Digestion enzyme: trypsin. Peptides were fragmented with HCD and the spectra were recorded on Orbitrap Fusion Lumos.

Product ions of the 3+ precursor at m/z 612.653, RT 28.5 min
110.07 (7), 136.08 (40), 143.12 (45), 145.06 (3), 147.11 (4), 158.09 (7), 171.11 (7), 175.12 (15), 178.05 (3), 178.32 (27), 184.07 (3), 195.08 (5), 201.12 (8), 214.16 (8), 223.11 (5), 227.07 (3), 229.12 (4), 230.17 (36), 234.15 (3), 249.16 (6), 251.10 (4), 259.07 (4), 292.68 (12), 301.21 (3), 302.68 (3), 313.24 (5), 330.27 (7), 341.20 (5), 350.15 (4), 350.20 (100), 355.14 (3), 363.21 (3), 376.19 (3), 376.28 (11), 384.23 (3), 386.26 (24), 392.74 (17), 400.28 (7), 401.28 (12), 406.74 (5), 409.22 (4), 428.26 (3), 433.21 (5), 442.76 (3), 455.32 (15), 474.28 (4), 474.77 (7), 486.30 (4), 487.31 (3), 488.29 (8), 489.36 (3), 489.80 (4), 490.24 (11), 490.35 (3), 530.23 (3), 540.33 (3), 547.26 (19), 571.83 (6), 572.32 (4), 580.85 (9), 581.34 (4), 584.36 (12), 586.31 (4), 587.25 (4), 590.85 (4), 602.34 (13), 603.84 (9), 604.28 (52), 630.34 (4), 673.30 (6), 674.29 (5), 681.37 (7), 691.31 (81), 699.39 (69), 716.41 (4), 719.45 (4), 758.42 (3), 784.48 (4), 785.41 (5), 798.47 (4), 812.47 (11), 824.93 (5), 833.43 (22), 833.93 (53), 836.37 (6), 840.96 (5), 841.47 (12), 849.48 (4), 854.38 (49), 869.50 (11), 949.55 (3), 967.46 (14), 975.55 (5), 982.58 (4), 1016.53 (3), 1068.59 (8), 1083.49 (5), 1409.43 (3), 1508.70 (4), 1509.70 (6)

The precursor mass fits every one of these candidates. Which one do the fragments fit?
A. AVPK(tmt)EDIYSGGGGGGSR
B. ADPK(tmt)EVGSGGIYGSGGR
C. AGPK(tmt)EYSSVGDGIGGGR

Candidate A: AVPK(tmt)EDIYSGGGGGGSR. For the b and y ions, the match counts are 13 for A, 5 for B and 1 for C.

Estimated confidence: near certain
Labelled peaks:
  175.12 y1
  376.19 y4
  433.21 y5
  490.24 y6
  547.26 y7
  604.28 y8
  691.31 y9
  854.38 y10
  967.46 y11
  833.43 y15²⁺
  171.11 b2
  869.50 b6
  982.58 b7
  158.09 y1-NH3
  530.23 y7-NH3
  587.25 y8-NH3
  673.30 y9-H2O
  674.29 y9-NH3
  836.37 y10-H2O
  143.12 a2
  584.36 int(PK(tmt)E)
  602.34 int(K(tmt)ED)
  699.39 int(PK(tmt)ED)
  812.47 int(PK(tmt)EDI)
  136.08 Y immonium
  230.17 cleaved tag